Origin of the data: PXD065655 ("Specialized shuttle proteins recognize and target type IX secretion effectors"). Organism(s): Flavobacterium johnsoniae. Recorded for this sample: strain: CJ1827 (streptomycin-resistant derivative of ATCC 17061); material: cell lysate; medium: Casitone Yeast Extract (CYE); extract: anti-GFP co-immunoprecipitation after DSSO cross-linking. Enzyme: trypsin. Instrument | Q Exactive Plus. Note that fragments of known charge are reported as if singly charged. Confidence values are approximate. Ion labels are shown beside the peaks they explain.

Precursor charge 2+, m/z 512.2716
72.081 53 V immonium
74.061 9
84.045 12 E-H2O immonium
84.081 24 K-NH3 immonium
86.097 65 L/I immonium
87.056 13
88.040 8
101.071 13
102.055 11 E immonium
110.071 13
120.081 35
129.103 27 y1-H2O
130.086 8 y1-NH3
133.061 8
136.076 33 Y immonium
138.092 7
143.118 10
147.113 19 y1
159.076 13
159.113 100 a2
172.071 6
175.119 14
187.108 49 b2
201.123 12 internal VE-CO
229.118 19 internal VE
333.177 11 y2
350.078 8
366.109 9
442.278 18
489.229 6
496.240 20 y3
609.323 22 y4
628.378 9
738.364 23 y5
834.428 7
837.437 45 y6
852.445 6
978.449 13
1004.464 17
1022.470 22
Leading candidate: SVVEIYE(cam)K
Probability: 90%
Alternatives: none close
Modified residues: carbamidomethylation on E7
Formula: C46H74N10O16
Monoisotopic mass: 1022.5284 Da
Mass error: +0.2 ppm
Backbone bonds with an ion: 6 of 7
Observed mass: 1022.529 Da
Order not shown by the fragments: S1-V2